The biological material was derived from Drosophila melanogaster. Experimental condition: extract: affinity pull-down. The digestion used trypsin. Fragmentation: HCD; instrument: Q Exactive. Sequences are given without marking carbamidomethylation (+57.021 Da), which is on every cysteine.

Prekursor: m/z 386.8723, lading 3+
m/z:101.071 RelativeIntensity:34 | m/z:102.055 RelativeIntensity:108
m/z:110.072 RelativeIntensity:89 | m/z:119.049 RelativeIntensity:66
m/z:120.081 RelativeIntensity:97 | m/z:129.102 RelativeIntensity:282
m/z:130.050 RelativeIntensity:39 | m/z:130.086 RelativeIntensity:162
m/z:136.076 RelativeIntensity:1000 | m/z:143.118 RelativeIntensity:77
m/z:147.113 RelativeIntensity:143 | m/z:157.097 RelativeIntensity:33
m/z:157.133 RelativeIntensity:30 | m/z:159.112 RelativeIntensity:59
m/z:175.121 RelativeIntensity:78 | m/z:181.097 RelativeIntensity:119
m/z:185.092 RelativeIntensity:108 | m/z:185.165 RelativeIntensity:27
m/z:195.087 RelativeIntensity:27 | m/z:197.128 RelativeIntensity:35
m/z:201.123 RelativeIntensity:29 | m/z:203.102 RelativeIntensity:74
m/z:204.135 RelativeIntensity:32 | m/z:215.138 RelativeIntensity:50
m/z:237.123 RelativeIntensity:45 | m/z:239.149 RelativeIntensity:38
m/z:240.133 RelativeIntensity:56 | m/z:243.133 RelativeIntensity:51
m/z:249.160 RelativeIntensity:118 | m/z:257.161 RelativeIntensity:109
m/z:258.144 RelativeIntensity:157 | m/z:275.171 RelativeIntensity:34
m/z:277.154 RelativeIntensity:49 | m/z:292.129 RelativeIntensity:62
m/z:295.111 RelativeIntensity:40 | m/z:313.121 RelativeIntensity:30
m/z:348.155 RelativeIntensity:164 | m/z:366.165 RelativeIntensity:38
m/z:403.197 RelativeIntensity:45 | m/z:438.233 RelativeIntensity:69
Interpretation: TTYLELYQK
Confidence in the match: almost certain
PTMs: none | Mass error: -1.5 ppm | Backbone bonds with an ion: 5 of 8 | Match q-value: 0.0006 | From protein: Larval serum protein 2 (Lsp2, Q24388) | Protein positions: 579-587 | Organism: Drosophila melanogaster | Neutral mass: 1157.595 Da
Ion assignments:
136.076: imm(Y)
129.102: y1-18
348.155: b3-18
130.086: y1-17
258.144: y2-17
147.113: y1
249.160: internal YL-28
257.161: y2-18
102.055: imm(E)
185.092: b2-18
203.102: b2
438.233: y3
292.129: internal YQ
243.133: internal LE
215.138: internal LE-28
277.154: internal YL
366.165: b3
275.171: y2
101.071: imm(Q)